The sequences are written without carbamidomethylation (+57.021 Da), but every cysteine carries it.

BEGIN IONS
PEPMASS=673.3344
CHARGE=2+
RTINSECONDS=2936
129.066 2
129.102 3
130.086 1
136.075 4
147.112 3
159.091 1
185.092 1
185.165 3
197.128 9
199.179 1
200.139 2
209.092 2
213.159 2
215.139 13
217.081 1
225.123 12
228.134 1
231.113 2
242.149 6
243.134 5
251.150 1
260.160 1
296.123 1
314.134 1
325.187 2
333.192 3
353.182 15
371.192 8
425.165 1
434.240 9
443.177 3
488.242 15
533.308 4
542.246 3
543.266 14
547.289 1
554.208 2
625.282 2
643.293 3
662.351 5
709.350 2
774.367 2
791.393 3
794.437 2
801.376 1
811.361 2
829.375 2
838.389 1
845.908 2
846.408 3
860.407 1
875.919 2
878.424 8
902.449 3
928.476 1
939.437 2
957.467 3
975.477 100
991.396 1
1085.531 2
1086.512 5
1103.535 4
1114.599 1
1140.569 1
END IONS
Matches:
1. ELQPSEEVTWK, near certain
Mods: none; Elemental formula: C60H92N14O21; Mass error: -1.4 ppm; Intensity explained: 80%; Cleavages seen: 9 of 10; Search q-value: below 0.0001; Source protein: NADH dehydrogenase [ubiquinone] 1 beta subcomplex subunit 1 (NDUFB1, O75438); Protein positions: 48-58; Precursor neutral mass: 1344.654 Da; Residues whose order the peaks leave open: E1-L2
Labelled peaks: y1 +K (147.112), y2 +W (333.192), y3 +T (434.240), y4 +V (533.308), y5 +E (662.351), y6 +E (791.393), y7 +S (878.424), y8 +P (975.477), y8^2 (488.242), y9 +Q (1103.535), b2 +EL (243.134), b3 +Q (371.192), y1-H2O (129.102), y1-NH3 (130.086), y6-NH3 (774.367), y7-H2O (860.407), y8-H2O (957.467), y9-H2O (1085.531), y9-NH3 (1086.512), y9-H2O^2 (543.266), b2-H2O (225.123), b3-H2O (353.182), a2 (215.139), internal PS (185.092), internal SE (217.081), internal LQ (242.149), internal PSE-H2O (296.123), internal PSE (314.134), internal PSEE (443.177), internal PSEEV (542.246), internal PSEEVT (643.293), W immonium (159.091)

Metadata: The sample derives from Homo sapiens. The digesting enzyme was trypsin. Fragmentation: HCD; instrument: Orbitrap Fusion Lumos.